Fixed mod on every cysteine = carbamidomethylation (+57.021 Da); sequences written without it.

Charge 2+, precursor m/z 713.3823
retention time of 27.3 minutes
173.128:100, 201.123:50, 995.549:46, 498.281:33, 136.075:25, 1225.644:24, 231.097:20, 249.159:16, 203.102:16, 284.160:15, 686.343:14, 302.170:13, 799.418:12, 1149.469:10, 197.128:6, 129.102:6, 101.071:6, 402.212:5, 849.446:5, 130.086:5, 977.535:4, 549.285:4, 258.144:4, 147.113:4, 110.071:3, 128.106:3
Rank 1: TVTEPVLHTTAEK (confidence 99%)
Molecular formula: C62H104N16O22; Share of listed intensity explained: 84%; Backbone bonds with an ion: 7 of 12; Precursor neutral mass: 1424.750 Da
Fragment ions:
173.128:100 <a2>, 201.123:50 <b2>, 995.549:46 <y9>, 498.281:33 <y9²⁺>, 136.075:25 <unknown>, 1225.644:24 <y11>, 231.097:20 <int. TE>, 249.159:16 <unknown>, 203.102:16 <int. TT>, 284.160:15 <b3-H2O>, 686.343:14 <y6>, 302.170:13 <b3>, 799.418:12 <y7>, 1149.469:10 <unknown>, 197.128:6 <int. PV>, 129.102:6 <y1-H2O>, 101.071:6 <unknown>, 402.212:5 <unknown>, 849.446:5 <unknown>, 130.086:5 <y1-NH3>, 977.535:4 <y9-H2O>, 549.285:4 <y5>, 258.144:4 <y2-H2O>, 147.113:4 <y1>, 110.071:3 <imm H>, 128.106:3 <unknown>

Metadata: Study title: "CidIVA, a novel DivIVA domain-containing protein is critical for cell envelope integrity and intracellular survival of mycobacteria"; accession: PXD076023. Sample details: organism: Mycobacterium smegmatis; material: cell lysate immunoprecipitate; treatment: anti-FLAG pull-down; time: 12 h growth. The proteins were cleaved with trypsin. Fragmentation was carried out by HCD, with orbitrap as the instrument.